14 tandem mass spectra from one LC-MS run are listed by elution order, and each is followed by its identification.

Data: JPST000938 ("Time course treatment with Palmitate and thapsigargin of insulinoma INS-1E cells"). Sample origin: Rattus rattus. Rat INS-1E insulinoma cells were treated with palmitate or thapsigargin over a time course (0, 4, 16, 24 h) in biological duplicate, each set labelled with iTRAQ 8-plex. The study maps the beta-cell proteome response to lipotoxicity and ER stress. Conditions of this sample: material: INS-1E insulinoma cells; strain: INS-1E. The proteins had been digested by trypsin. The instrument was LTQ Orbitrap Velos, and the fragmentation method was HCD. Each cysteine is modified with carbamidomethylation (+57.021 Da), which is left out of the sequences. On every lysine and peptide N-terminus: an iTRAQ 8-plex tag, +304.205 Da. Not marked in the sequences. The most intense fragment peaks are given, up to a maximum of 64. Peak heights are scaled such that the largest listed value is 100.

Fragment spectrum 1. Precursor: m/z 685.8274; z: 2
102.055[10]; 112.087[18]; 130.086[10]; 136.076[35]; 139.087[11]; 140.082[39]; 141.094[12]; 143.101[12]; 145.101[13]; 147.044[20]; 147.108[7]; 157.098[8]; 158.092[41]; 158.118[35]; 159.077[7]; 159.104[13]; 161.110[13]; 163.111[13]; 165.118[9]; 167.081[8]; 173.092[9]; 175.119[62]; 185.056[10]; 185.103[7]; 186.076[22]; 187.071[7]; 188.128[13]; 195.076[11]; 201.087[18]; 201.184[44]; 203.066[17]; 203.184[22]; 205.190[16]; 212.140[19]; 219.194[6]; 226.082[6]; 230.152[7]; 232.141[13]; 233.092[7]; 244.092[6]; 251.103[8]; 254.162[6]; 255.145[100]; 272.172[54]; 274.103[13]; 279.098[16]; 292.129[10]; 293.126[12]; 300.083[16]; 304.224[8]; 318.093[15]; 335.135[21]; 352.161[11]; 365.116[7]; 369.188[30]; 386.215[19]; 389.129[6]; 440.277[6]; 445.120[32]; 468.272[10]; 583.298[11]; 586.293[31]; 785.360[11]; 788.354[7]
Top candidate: YDSDAENPR
Confidence in the match: very strong
Fragment assignments: imm(E) 102.055, imm(R-17) 112.087, imm(Y) 136.076, y1-17 158.092, y1 175.119, y2-18 254.162, y2-17 255.145, y2 272.172, SDA internal 274.103, DSD-18 internal 300.083, DSD internal 318.093, y3-17 369.188, y3 386.215, DSDA internal 389.129, a1 440.277, b1 468.272, b2 583.298, y5 586.293, b4 785.360, y7 788.354

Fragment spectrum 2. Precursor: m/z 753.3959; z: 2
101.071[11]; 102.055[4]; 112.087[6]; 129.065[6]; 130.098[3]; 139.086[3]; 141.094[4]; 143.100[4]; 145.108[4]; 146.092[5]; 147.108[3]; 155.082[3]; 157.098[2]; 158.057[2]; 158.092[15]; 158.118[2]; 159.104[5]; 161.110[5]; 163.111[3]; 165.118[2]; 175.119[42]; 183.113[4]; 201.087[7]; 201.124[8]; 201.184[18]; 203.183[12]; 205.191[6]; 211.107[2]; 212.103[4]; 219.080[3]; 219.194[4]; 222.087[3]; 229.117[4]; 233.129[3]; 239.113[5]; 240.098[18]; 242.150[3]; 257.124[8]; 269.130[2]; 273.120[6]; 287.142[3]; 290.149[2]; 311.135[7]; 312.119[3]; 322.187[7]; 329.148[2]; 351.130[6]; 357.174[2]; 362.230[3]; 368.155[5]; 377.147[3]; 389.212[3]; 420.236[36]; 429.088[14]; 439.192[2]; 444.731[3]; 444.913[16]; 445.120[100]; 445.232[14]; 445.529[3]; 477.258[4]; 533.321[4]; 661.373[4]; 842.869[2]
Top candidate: DLQQQAEVDR
Confidence in the match: very strong
Fragment assignments: imm(Q) 101.071, imm(E) 102.055, imm(R-17) 112.087, y1-17 158.092, y1 175.119, y2-17 273.120, y2 290.149, QAE-18 internal 311.135, QAE internal 329.148, y3 389.212, b1 420.236, b2 533.321, b3 661.373

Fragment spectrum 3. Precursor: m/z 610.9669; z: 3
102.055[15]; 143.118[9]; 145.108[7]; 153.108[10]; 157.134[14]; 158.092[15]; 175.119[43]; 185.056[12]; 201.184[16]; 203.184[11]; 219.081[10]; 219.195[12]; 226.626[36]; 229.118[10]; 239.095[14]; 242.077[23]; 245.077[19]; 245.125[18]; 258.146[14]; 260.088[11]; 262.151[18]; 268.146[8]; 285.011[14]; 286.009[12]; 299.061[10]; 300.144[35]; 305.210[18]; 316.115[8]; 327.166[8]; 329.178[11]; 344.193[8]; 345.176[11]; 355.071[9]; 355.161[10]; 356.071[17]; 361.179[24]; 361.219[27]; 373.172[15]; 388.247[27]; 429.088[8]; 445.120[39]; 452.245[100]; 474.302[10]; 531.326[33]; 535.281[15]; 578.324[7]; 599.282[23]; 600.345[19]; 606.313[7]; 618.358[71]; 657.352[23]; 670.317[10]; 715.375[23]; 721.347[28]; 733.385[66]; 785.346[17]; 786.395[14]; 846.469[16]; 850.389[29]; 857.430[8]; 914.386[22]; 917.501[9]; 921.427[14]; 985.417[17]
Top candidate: M(ox)M(ox)ADEALDSGLVSR
Confidence in the match: very strong
Fragment assignments: imm(E) 102.055, y1-17 158.092, y1 175.119, M(ox)A internal 219.081, LD internal 229.118, DSG-18 internal 242.077, DE internal 245.077, y2-17 245.125, SGL internal 258.146, DSG internal 260.088, y2 262.151, whole tag 305.210, ADE internal 316.115, y3-17 344.193, y3 361.219, LDSG internal 373.172, b1 452.245, y4 474.302, y5 531.326, b2-64 535.281, b2 599.282, y6-18 600.345, b3-64 606.313, y6 618.358, b3 670.317, y7-18 715.375, b4-64 721.347, y7 733.385, b4 785.346, y8 846.469, b5-64 850.389, b5 914.386, y9 917.501, b6-64 921.427, b6 985.417

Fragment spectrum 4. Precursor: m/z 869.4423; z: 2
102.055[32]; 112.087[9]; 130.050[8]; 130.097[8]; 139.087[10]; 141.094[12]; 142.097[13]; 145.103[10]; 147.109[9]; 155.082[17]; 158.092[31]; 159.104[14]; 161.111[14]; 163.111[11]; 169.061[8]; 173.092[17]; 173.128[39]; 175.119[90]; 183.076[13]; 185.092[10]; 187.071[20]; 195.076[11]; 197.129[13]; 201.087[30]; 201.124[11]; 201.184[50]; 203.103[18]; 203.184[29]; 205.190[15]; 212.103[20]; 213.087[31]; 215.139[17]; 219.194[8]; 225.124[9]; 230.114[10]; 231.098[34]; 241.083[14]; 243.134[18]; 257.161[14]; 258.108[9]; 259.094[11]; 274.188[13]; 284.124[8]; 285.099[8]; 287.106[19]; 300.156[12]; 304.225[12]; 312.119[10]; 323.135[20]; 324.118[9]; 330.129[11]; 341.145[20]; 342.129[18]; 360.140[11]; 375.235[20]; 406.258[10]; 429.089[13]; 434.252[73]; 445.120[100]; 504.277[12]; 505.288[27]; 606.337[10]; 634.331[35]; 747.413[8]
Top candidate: EAELEGATEETVR
Confidence in the match: very strong
Fragment assignments: imm(E) 102.055, imm(R-17) 112.087, y1-17 158.092, y1 175.119, GAT-18 internal 212.103, GAT internal 230.114, y2-17 257.161, EGA internal 258.108, y2 274.188, LEG internal 300.156, TEE-18 internal 342.129, TEE internal 360.140, y3 375.235, a1 406.258, b1 434.252, y4 504.277, b2 505.288, a3 606.337, b3 634.331, b4 747.413

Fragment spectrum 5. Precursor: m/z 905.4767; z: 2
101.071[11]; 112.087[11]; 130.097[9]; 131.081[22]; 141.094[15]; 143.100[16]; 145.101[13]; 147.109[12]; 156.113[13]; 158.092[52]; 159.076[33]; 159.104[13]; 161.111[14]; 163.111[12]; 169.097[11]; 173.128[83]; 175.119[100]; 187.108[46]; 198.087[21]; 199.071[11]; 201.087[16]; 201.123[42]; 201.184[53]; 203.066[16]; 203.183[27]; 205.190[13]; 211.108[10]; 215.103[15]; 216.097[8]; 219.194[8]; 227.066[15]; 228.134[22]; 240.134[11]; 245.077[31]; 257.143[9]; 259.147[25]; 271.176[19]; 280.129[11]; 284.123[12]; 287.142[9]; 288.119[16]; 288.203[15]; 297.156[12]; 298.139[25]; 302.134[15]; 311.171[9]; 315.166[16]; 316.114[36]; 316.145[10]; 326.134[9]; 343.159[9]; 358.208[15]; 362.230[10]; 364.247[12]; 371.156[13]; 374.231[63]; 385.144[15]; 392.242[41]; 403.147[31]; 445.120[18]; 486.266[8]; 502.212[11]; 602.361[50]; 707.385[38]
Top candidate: SLSDVSAEDVQSLR
Confidence in the match: strong
Fragment assignments: imm(Q) 101.071, imm(R-17) 112.087, y1-17 158.092, y1 175.119, y2-17 271.176, SDV-18 internal 284.123, SAE internal 288.119, y2 288.203, VQS-18 internal 297.156, LSD-18 internal 298.139, SDV internal 302.134, VQS internal 315.166, AED internal 316.114, LSD internal 316.145, DVQ internal 343.159, y3-17 358.208, a1 364.247, b1 392.242, SAED internal 403.147, y4-17 486.266, y5 602.361, b4 707.385

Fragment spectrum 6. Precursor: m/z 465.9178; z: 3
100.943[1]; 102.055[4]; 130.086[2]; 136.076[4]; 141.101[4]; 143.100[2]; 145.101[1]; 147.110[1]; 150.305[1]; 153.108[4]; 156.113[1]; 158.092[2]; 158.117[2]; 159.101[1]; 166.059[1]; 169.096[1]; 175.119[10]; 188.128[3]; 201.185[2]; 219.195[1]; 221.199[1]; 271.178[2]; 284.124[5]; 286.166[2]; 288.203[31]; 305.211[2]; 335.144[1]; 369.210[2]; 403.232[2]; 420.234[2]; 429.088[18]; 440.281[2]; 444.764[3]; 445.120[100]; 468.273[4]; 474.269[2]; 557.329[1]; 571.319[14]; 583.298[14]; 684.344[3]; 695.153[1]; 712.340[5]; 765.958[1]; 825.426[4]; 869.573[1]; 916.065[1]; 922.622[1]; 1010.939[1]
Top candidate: YDEIPADLR
Confidence in the match: very strong
Fragment assignments: imm(E) 102.055, imm(Y) 136.076, y1-17 158.092, y1 175.119, y2-17 271.178, PAD internal 284.124, y5^2 286.166, y2 288.203, whole tag 305.211, y3 403.232, a1 440.281, b1 468.273, y4 474.269, y5 571.319, b2 583.298, a3 684.344, b3 712.340, b4 825.426

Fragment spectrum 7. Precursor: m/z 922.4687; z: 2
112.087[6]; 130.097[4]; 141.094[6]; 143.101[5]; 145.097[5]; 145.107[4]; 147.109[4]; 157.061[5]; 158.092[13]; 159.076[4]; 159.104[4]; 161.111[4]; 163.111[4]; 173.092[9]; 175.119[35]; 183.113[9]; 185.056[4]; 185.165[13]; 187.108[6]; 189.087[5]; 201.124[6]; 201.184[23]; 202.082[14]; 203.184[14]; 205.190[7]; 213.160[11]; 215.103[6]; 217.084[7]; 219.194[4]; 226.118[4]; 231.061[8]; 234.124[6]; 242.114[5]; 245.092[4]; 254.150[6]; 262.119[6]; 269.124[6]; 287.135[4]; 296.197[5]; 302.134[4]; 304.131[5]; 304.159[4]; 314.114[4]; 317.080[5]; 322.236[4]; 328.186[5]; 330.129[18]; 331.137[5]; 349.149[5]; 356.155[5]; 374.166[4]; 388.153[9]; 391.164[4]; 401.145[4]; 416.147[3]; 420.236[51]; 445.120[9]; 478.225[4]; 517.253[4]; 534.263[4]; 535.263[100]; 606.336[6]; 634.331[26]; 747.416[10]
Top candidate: DDVIVTASNFSSER
Confidence in the match: very strong
Fragment assignments: imm(R-17) 112.087, TA-28 internal 145.097, y1-17 158.092, AS internal 159.076, TA internal 173.092, y1 175.119, VT-18 internal 183.113, VI-28 internal 185.165, DV-28 internal 187.108, SE-28 internal 189.087, VT internal 201.124, SN internal 202.082, VI internal 213.160, DV internal 215.103, SE internal 217.084, NF-28 internal 234.124, NF internal 262.119, y2-17 287.135, y2 304.159, DVI internal 328.186, SNF-18 internal 331.137, SNF internal 349.149, y3-17 374.166, b1 420.236, y4 478.225, b2-18 517.253, b2 535.263, a3 606.336, b3 634.331, b4 747.416

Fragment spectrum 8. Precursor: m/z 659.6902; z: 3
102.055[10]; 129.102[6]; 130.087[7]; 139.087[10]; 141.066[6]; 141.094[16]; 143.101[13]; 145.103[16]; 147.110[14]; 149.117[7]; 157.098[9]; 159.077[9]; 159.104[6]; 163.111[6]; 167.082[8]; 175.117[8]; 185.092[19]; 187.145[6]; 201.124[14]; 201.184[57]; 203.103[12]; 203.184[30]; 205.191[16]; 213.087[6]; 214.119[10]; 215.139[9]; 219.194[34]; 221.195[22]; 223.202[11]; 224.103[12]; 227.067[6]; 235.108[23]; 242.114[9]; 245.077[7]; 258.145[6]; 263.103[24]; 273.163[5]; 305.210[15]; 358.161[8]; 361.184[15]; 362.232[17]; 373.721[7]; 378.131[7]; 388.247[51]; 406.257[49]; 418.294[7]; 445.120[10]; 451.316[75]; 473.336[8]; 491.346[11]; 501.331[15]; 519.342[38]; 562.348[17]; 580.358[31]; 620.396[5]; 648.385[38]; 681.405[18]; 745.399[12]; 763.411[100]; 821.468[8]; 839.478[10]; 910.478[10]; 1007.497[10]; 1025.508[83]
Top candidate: TLEDFDLGTTEK
Confidence in the match: very strong
Fragment assignments: imm(E) 102.055, GT-18 internal 141.066, GT internal 159.077, TT-18 internal 185.092, TT internal 203.103, ED-18 internal 227.067, DF-28 internal 235.108, ED internal 245.077, DF internal 263.103, whole tag 305.210, LED internal 358.161, DFD internal 378.131, b1 406.257, y1 451.316, a2 491.346, b2-18 501.331, b2 519.342, y2-18 562.348, y2 580.358, b3 648.385, y3 681.405, b4-18 745.399, b4 763.411, y5-18 821.468, y5 839.478, b5 910.478, b6-18 1007.497, b6 1025.508

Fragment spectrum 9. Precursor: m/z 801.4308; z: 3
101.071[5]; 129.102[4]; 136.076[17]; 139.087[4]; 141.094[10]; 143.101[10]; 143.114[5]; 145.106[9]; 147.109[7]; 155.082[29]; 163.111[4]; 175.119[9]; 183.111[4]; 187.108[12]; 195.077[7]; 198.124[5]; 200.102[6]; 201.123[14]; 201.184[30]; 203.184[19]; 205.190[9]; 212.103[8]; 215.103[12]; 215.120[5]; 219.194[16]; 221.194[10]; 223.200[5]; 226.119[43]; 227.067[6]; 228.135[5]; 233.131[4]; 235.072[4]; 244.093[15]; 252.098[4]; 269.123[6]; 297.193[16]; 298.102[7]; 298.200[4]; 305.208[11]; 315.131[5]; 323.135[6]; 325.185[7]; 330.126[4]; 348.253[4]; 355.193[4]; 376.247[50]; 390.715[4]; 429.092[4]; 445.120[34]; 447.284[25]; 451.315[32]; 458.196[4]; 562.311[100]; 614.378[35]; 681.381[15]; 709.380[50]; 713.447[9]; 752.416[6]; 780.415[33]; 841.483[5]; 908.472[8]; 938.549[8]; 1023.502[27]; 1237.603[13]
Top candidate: AADFAQDVDINPGAVYK
Confidence in the match: very strong
Fragment assignments: imm(Q) 101.071, imm(Y) 136.076, PG internal 155.082, DV-28 internal 187.108, AQ internal 200.102, NP internal 212.103, DV internal 215.103, PGA internal 226.119, IN internal 228.135, QD internal 244.093, NPG internal 269.123, whole tag 305.208, AQD internal 315.131, INP internal 325.185, DVD internal 330.126, a1 348.253, b1 376.247, b2 447.284, y1 451.315, b3 562.311, y2 614.378, y10-18^2 681.381, b4 709.380, y3 713.447, a5 752.416, b5 780.415, b6 908.472, y6 938.549, b7 1023.502, b9 1237.603

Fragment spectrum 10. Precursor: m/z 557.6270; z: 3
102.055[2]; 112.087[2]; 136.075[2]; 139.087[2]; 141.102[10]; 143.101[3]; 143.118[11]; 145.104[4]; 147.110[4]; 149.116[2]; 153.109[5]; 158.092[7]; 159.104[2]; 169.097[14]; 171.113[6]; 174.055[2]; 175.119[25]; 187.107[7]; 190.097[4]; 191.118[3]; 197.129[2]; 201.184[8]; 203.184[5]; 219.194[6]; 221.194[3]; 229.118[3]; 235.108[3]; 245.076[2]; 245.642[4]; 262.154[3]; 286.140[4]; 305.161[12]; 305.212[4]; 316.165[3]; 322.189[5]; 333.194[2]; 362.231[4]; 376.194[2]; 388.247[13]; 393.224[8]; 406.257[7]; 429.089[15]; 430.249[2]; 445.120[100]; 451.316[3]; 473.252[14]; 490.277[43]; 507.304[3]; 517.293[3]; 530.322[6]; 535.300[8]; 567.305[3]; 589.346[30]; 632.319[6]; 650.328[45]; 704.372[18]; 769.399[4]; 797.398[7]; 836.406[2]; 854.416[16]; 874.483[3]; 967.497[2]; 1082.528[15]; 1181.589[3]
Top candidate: TEDFGLDVPAFR
Confidence in the match: very strong
Fragment assignments: imm(E) 102.055, imm(R-17) 112.087, PA-28 internal 141.102, GL-28 internal 143.118, y1-17 158.092, PA internal 169.097, GL internal 171.113, y1 175.119, VP internal 197.129, LD internal 229.118, ED internal 245.076, y4^2 245.642, GLD internal 286.140, y2-17 305.161, whole tag 305.212, PAF internal 316.165, y2 322.189, y3-17 376.194, y3 393.224, b1 406.257, y4-17 473.252, y4 490.277, a2 507.304, b2-18 517.293, b2 535.300, y5 589.346, b3-18 632.319, b3 650.328, y6 704.372, a4 769.399, b4 797.398, b5-18 836.406, b5 854.416, y8 874.483, b6 967.497, b7 1082.528, b8 1181.589

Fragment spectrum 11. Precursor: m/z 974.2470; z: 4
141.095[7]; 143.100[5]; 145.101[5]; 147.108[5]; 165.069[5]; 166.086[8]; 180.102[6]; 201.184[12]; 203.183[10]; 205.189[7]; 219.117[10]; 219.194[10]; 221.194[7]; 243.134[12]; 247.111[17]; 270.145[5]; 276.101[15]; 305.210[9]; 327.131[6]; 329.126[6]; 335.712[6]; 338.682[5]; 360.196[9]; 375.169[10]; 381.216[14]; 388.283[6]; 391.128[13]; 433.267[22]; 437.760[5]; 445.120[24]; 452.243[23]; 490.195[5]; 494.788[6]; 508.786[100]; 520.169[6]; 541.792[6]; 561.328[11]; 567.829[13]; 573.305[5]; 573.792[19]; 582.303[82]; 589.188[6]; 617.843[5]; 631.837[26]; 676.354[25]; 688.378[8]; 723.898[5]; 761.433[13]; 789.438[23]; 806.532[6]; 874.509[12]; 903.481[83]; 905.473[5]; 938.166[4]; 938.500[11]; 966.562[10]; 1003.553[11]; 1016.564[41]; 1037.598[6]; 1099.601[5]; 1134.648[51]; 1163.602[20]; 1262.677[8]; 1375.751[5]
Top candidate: QQDLNIM(ox)VLASSSTVVM(ox)QDESFPACKIEL
Confidence in the match: strong
Fragment assignments: y2-18 243.134, whole tag 305.210, PAC internal 329.126, IM(ox)V internal 360.196, NIM(ox) internal 375.169, M(ox)QD internal 391.128, b1 433.267, VM(ox)QD internal 490.195, M(ox)QDE internal 520.169, b2 561.328, y7^2 567.829, b3 676.354, a4 761.433, b4 789.438, y4 806.532, PACKI internal 874.509, b5 903.481, y5 966.562, PACKIE internal 1003.553, b6 1016.564, y6 1037.598, b7-64 1099.601, y7 1134.648, b7 1163.602, b8 1262.677, b9 1375.751

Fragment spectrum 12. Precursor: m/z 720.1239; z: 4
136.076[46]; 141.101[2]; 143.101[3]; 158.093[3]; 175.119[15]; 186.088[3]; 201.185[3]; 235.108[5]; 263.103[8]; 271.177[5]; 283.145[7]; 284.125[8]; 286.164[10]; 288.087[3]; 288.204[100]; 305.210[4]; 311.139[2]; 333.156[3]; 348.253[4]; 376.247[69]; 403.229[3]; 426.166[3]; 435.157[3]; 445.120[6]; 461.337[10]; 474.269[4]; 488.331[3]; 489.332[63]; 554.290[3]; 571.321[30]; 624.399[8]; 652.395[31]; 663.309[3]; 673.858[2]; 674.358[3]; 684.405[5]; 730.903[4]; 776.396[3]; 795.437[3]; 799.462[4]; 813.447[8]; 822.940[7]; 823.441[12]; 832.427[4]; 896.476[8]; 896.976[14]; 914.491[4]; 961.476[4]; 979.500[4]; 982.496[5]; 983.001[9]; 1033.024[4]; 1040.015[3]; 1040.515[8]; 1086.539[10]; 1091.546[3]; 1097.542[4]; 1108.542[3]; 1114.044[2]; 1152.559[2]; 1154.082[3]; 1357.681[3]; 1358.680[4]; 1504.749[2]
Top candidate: AIYFDGDFGQIVRYDEIPADLR
Confidence in the match: very strong
Fragment assignments: imm(Y) 136.076, y1-17 158.093, y1 175.119, GQ internal 186.088, FD-28 internal 235.108, FD internal 263.103, y2-17 271.177, YF-28 internal 283.145, PAD internal 284.125, y5^2 286.164, DGD internal 288.087, y2 288.204, whole tag 305.210, YF internal 311.139, FGQ internal 333.156, a1 348.253, b1 376.247, y3 403.229, YFD internal 426.166, FDGD internal 435.157, a2 461.337, y4 474.269, b2 489.332, y5-17 554.290, y5 571.321, a3 624.399, b3 652.395, y11^2 673.858, y11^2 13C 674.358, y6 684.405, y7-18 795.437, b4 799.462, y7 813.447, y14^2 822.940, y14^2 13C 823.441, y15^2 896.476, y15^2 13C 896.976, b5 914.491, y17^2 982.496, y17^2 13C 983.001, b15^2 1033.024, y18^2 1040.015, b7 1086.539, y9 1091.546, b16^2 1097.542, b17^2 1154.082

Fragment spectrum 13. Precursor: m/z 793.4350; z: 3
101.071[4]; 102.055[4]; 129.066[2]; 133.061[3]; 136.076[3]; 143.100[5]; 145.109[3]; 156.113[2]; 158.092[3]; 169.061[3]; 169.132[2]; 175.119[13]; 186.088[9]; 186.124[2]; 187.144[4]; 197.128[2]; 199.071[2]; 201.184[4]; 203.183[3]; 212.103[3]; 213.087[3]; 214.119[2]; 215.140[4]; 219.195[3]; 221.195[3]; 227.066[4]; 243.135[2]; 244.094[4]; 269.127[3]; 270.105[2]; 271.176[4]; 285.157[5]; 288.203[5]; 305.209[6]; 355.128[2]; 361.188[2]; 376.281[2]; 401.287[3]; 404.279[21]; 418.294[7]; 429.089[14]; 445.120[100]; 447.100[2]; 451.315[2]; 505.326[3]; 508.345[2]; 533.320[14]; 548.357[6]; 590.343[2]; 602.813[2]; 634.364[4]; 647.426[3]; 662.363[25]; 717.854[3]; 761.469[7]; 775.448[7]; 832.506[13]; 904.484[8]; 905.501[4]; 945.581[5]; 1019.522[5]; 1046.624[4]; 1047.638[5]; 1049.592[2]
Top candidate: VEELEDQGQTLANVFILR
Confidence in the match: very strong
Fragment assignments: imm(Q) 101.071, imm(E) 102.055, y1-17 158.092, y1 175.119, y2-17 271.176, ANV internal 285.157, y2 288.203, whole tag 305.209, NVF internal 361.188, a1 376.281, y3 401.287, b1 404.279, a2 505.326, b2 533.320, y4 548.357, a3 634.364, y5 647.426, b3 662.363, y6 761.469, b4 775.448, y7 832.506, b5 904.484, b5 13C 905.501, y8 945.581, b6 1019.522, y9 1046.624

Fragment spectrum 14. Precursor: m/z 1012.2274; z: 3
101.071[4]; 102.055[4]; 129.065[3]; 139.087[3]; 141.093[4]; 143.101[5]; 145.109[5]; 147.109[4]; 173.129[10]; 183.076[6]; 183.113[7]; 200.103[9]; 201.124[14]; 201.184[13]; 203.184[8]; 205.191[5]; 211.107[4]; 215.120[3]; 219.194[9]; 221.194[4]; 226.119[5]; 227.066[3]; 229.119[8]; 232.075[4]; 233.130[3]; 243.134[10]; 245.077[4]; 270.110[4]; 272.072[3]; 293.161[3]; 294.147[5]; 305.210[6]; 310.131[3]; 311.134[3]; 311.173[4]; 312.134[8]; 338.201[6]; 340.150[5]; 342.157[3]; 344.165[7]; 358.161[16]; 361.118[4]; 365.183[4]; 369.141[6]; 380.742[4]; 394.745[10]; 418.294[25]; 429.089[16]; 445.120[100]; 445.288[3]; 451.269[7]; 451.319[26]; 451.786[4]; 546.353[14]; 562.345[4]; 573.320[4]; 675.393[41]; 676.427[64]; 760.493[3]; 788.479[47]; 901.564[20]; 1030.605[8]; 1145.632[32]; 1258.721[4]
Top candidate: IQEIIEDLEAQVTVECAIPQK
Confidence in the match: very strong
Fragment assignments: imm(Q) 101.071, imm(E) 102.055, VT-28 internal 173.129, VT-18 internal 183.113, AQ internal 200.103, VT internal 201.124, PQ internal 226.119, ED-18 internal 227.066, DL internal 229.119, CA internal 232.075, EI internal 243.134, ED internal 245.077, whole tag 305.210, IED-18 internal 340.150, IED internal 358.161, ECA internal 361.118, b1 418.294, y1 451.319, b2 546.353, y2-17 562.345, b3 675.393, y3 676.427, a4 760.493, b4 788.479, b5 901.564, b6 1030.605, b7 1145.632, b8 1258.721